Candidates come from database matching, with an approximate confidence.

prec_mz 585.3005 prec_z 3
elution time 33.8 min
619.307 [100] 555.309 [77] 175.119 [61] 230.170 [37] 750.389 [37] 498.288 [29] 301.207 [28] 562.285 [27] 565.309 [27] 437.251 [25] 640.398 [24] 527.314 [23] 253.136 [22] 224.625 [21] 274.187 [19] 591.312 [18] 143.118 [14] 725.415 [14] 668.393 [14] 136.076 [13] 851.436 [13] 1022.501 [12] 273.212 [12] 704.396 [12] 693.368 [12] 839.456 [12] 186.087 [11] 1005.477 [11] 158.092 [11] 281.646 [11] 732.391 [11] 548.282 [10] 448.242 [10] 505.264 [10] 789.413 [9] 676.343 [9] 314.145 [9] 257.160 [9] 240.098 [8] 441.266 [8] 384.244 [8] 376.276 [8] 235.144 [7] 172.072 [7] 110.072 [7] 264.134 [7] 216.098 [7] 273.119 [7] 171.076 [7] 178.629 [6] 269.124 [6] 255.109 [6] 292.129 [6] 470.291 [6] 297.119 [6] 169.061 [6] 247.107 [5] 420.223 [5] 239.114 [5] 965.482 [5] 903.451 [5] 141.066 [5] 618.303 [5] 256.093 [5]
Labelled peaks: 175.12 is y1 +R | 274.19 is y2 +V | 437.25 is y3 +Y | 565.31 is y4 +Q | 693.37 is y5 +Q | 750.39 is y6 +G | 851.44 is y7 +T | 965.48 is y8 +N | 1022.50 is y9 +G | 301.21 is b1 +(+229.16)-A | 448.24 is b2 +M(+15.99) | 505.26 is b3 +G | 562.29 is b4 +G | 619.31 is b5 +G | 732.39 is b6 +I | 789.41 is b7 +G | 903.45 is b8 +N | 158.09 is y1-NH3 | 257.16 is y2-NH3 | 420.22 is y3-NH3 | 548.28 is y4-NH3 | 676.34 is y5-NH3 | 1005.48 is y9-NH3 | 384.24 is b2-CH4SO | 441.27 is b3-CH4SO | 498.29 is b4-CH4SO | 555.31 is b5-CH4SO | 668.39 is b6-CH4SO | 725.42 is b7-CH4SO | 839.46 is b8-CH4SO | 273.21 is a1 | 591.31 is a5 | 704.40 is a6 | 172.07 is int GN | 186.09 is int GQ | 216.10 is int NT | 255.11 is int GNT-H2O | 264.13 is int QY-CO | 273.12 is int GNT | 292.13 is int QY | 314.15 is int GQQ | 136.08 is Imm-Y | 230.17 is tag ion
Proposed peptides: {"(+229.16)-AM(+15.99)GGGIGNTGQQYVR": 0.99}
PTMs: a TMT 6/10/11-plex tag on the N-terminus and oxidation on M2
Chemical formula: C70[13C]4H121N22[15N]O24S
Theoretical neutral mass: 1752.8780 Da
Error: +0.9 ppm
Intensity explained: 79%
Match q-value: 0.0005
Protein match: Dehydrin (KIW84_011009, A0A9D4YMF5)
Protein positions: 243-257
Species: Pisum sativum
Neutral mass: 1752.880 Da
Stretches of unproven order: none

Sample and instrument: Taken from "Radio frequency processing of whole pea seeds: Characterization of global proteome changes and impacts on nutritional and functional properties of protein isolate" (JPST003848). Sample species: Lathyrus oleraceus subsp. oleraceus. Sample details: material: seed protein isolate. The protein sample was treated with trypsin for digestion. Mass spectrometer Q Exactive, fragmentation HCD.